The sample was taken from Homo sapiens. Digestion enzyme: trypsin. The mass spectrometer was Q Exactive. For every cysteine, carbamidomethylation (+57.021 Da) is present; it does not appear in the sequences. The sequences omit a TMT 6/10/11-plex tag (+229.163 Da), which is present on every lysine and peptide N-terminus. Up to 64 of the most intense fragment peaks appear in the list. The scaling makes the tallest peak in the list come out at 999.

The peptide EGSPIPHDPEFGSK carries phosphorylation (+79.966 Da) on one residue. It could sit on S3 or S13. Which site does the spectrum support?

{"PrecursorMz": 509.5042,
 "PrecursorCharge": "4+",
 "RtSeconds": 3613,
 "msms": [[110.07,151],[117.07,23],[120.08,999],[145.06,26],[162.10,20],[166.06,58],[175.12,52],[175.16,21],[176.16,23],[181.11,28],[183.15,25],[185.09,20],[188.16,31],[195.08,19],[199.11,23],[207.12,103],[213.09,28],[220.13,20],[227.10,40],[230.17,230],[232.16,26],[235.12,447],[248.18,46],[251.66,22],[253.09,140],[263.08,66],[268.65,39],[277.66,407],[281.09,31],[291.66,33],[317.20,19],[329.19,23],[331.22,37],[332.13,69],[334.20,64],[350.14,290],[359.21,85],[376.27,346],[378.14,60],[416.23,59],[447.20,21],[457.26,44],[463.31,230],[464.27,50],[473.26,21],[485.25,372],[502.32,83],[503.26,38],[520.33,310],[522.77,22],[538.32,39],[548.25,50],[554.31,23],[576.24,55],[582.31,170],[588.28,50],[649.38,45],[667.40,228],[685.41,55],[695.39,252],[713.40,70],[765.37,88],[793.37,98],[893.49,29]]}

The site turns out to be S3: EGS[+79.9663]PIPHDPEFGSK. y2 at 463.31, y3 at 520.33 and y4 at 667.40 can be matched with the modification on S3, but not with it on S13.

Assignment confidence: 0.99
Fragment annotation: 376.27 [y1], 463.31 [y2], 232.16 [y2++], 520.33 [y3], 667.40 [y4], 334.20 [y4++], 893.49 [y6], 359.21 [b1], 416.23 [b2], 793.37 [b5], 502.32 [y3-H2O], 251.66 [y3-H2O++], 649.38 [y4-H2O], 485.25 [b3-H3PO4], 582.31 [b4-H3PO4], 695.39 [b5-H3PO4], 522.77 [b8-H3PO4++], 331.22 [a1], 765.37 [a5], 117.07 [internal GS-CO], 145.06 [internal GS], 185.09 [internal DP-CO], 199.11 [internal PE-CO], 207.12 [internal PH-CO], 213.09 [internal DP], 227.10 [internal PE], 235.12 [internal PH], 253.09 [internal HD], 350.14 [internal PHD], 378.14 [internal S[+79.9663]PI], 447.20 [internal PHDP], 576.24 [internal PHDPE], 110.07 [immonium H], 120.08 [immonium F], 230.17 [cleaved tag]